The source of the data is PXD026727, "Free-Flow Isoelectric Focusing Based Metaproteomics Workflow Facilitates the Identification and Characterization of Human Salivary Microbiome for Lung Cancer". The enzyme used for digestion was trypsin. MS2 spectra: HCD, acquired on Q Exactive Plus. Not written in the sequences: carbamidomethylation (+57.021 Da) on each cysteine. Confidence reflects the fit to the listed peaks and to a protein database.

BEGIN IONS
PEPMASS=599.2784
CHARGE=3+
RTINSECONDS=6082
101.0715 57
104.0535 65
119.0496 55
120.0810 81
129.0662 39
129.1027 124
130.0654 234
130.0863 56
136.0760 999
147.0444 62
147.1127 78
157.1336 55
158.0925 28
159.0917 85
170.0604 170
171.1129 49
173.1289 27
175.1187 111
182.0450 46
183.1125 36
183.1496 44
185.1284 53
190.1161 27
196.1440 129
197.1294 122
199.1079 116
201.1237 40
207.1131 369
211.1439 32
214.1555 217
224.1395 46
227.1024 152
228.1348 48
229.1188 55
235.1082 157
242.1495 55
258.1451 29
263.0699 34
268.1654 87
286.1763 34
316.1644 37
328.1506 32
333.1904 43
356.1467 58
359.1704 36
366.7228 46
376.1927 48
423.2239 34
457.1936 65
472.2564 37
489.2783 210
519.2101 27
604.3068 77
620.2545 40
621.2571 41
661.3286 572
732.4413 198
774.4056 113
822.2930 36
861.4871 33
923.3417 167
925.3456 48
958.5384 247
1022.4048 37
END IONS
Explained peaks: y1 +R at 175.1187; y3 +NS at 376.1927; y4 +L at 489.2783; y5 +D at 604.3068; y6 +G at 661.3286; y7 +I at 774.4056; b2 +TP at 199.1079; b3 +E at 328.1506; b4 +E at 457.1936; b8 at 923.3417; b9 +V at 1022.4048; y1-NH3 at 158.0925; y3-NH3 at 359.1704; y4-NH3 at 472.2564; a2 at 171.1129; internal PEE at 356.1467; immonium M at 104.0535; immonium F at 120.0810
Possible sequences: {"TPEEFM(+15.99)GDVIGDLNSR": "99%"}
Modified residues: oxidation on M6
Elemental formula: C75H118N20O29S
Backbone bonds with an ion: 10 of 15
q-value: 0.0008
Measured neutral mass: 1794.813 Da
Residues whose order the peaks leave open: T1-P2, F5-D8, N14-S15